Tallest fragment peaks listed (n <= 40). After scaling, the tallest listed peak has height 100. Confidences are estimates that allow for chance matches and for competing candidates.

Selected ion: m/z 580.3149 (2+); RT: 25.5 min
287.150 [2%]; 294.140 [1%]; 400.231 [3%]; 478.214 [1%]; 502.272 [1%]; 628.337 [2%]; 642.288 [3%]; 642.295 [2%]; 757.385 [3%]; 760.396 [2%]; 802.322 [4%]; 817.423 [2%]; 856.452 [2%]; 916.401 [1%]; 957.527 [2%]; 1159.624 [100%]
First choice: FRVEVEGPAR, 0.90
PTMs: none; Calculated monoisotopic mass: 1158.6146 Da; Mass error: +0.6 ppm; Matched intensity: 89%; Cleavages seen: 5 of 9; Protein: Homogentisate 1,2-dioxygenase (hmgA, B8H072); Observed mass: 1158.615 Da; Order not shown by the fragments: F1-R2, V5-E6, P8-R10
Identified fragments:
mz,ion
287.150,b_2-NH3
400.231,y_4
628.337,y_6
757.385,y_7
760.396,b_6
817.423,b_7
856.452,y_8
1159.624,precursor

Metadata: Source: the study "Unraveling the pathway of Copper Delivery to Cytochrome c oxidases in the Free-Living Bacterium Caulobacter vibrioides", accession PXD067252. Species sampled: Caulobacter vibrioides NA1000. Experimental condition: strain: NA1000; material: whole cells. Enzymatic digestion was performed using trypsin. For these measurements the instrument was timsTOF Pro.